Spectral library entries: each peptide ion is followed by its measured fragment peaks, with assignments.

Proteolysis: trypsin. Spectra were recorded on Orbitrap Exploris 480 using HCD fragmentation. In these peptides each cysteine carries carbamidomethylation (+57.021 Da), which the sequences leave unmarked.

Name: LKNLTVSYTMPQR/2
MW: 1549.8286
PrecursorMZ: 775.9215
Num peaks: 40
110.071 134
129.102 999
136.076 230 Y immonium
155.081 108
226.118 105 internal PQ
238.118 109
242.186 310 b2
352.198 136
356.229 232 b3
384.225 151
400.230 197 y3
413.181 149
469.313 110 b4
531.267 125 y4
632.313 214 y5
680.294 98
696.298 168
719.378 233 y12²⁺
724.865 128
766.914 108 parent-H2O²⁺
767.413 156 parent-NH3²⁺
795.380 206 y6
820.361 227
836.353 140
882.413 794 y7
884.359 397
896.391 98
900.356 163
951.435 103
967.429 181
981.481 569 y8
983.428 105
1008.455 235
1024.449 316
1047.424 131
1070.455 106
1082.529 837 y9
1134.450 150
1195.613 359 y10
1309.657 850 y11
Certainty: 0.99

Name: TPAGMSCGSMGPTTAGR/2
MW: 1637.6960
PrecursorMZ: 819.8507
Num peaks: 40
101.071 158
129.102 463
136.076 201
171.113 347 a2
175.119 212 y1
199.108 406 b2
232.141 178 y2
246.156 168
249.160 138
270.145 310 b3
303.177 146 y3
327.167 308 b4
382.207 154
430.212 137 y9-H2O²⁺
440.197 137 b5-H2O
458.208 215 b5
576.279 157
589.267 138
602.328 225 y6
659.348 528 y7
687.353 157
712.818 201
718.309 216
769.332 618 y16²⁺
790.387 270 y8
810.852 284 parent-H2O²⁺
811.352 356 parent-H2O²⁺+i
814.392 192
831.399 197
877.417 171 y9
934.442 502 y10
959.449 165
1087.510 178
1094.472 502 y11
1149.505 166
1181.505 999 y12
1312.549 213 y13
1363.601 187
1369.570 475 y14
1440.609 335 y15
Certainty: 0.90

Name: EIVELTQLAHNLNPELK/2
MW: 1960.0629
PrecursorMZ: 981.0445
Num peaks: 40
108.960 212
109.007 292
109.063 276
126.055 222
129.102 229 y1-H2O
138.055 608
147.113 202 y1
175.118 214
186.073 222
204.086 414
215.139 230 a2
227.102 222 internal PE
230.113 224 internal TQ
243.133 326 b2
260.196 334 y2
342.202 198 b3
379.199 272
464.286 226
471.242 336 b4
486.291 754 y4
492.282 456
600.332 244 y5
827.459 242 y7
840.488 858
859.977 266 y15²⁺
886.516 229
941.539 551
964.519 460 y8
972.035 563 parent-H2O²⁺
1012.581 320
1035.553 490 y9
1141.608 213
1148.631 302 y10
1228.650 999
1276.705 287 y11
1309.686 414
1356.745 510
1361.741 197 b12
1377.747 472 y12
1475.788 550 b13
Certainty: 0.90

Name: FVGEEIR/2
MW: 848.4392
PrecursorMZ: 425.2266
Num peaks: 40
101.071 38
116.070 121
120.081 814 F immonium
129.102 102
130.086 39
136.075 39
143.081 98
147.113 79
159.113 106
161.092 145
171.076 50
173.128 222
175.119 111 y1
187.108 31
189.087 106
199.180 40
201.124 35
219.149 615 a2
224.103 38
247.144 69 b2
260.198 58
270.146 48
284.160 32
288.202 109 y2
316.114 35 internal GEE
361.198 235
368.192 150
417.247 53 y3
537.248 126
546.288 34 y4
561.361 177
586.782 69
603.309 999 y5
623.307 31
638.326 102
660.430 181
702.377 181 y6
713.289 51
735.373 83
812.362 30
Certainty: 0.99